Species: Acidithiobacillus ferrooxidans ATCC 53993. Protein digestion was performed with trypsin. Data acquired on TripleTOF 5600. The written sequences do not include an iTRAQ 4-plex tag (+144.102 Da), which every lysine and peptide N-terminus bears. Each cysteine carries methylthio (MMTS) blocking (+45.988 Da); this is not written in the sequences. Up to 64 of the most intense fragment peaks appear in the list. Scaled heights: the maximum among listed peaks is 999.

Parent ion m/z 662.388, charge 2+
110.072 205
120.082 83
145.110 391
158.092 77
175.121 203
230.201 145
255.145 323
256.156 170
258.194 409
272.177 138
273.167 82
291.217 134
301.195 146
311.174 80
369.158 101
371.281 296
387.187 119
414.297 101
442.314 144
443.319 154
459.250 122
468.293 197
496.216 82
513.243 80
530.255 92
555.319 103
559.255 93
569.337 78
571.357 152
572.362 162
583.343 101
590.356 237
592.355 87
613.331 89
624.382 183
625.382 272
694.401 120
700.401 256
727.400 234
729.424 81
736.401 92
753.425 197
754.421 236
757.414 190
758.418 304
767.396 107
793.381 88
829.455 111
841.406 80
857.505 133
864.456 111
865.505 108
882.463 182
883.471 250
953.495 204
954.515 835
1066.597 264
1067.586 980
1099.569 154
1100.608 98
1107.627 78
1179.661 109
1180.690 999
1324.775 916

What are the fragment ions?
| m/z | ion |
|---|---|
| 145.110 | tag ion |
| 158.092 | y1-NH3 |
| 175.121 | y1 |
| 230.201 | a1 |
| 255.145 | y2-NH3 |
| 258.194 | b1 |
| 272.177 | y2 |
| 371.281 | b2 |
| 442.314 | b3 |
| 468.293 | y4 |
| 571.357 | b4 |
| 624.382 | y6 |
| 700.401 | b5 |
| 729.424 | a6 |
| 736.401 | y7-NH3 |
| 753.425 | y7 |
| 757.414 | b6 |
| 864.456 | y8-H2O |
| 882.463 | y8 |
| 953.495 | y9 |
| 1066.597 | y10 |

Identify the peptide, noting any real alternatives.
#1 LLAEEGVPVPR [confident]

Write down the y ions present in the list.
y1, y2, y4, y6, y7, y8, y9 and y10.